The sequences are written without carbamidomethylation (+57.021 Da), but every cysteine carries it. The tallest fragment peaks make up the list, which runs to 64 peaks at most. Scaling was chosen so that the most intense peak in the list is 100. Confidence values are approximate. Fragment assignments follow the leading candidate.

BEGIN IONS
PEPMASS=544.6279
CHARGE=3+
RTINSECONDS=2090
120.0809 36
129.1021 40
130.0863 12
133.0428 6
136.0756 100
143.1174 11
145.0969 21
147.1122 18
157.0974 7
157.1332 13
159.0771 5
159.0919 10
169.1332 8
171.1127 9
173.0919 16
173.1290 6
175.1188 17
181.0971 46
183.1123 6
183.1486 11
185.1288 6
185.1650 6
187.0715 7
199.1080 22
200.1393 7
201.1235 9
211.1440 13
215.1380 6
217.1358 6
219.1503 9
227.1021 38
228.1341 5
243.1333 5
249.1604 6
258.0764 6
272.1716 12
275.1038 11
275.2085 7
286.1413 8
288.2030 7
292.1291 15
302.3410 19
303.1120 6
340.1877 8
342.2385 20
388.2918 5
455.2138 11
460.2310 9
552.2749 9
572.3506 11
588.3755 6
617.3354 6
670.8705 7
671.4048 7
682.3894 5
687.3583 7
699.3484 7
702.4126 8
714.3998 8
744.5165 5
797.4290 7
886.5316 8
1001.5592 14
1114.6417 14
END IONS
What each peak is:
147.1122  y(1)
275.2085  y(2)
388.2918  y(3)
588.3755  y(5)
702.4126  y(6)
886.5316  y(8)
1001.5592  y(9)
1114.6417  y(10)
670.8705  y(12)++
292.1291  b(2)
129.1021  y(1)-H2O
130.0863  y(1)-NH3
275.1038  b(2)-NH3
340.1877  int(PEI)
455.2138  int(PEID)
136.0756  immonium Y
ID: YQPEIDALNAEIKK
P(correct): 0.99
PTMs: none | Elemental formula: C73H118N18O24 | Theoretical neutral mass: 1630.8566 Da | Mass error: +3.2 ppm | Explained intensity: 35% | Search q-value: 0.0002 | Observed mass: 1630.862 Da

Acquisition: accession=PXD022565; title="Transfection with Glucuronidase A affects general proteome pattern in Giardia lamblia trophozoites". The sample comes from Giardia duodenalis assemblage B. Sample conditions: strain: WBC6; material: trophozoites; genotype: wild type (untransfected); medium: modified TYI-S-33. The protease here was trypsin. Fragment spectra were generated by HCD and measured on Q Exactive HF.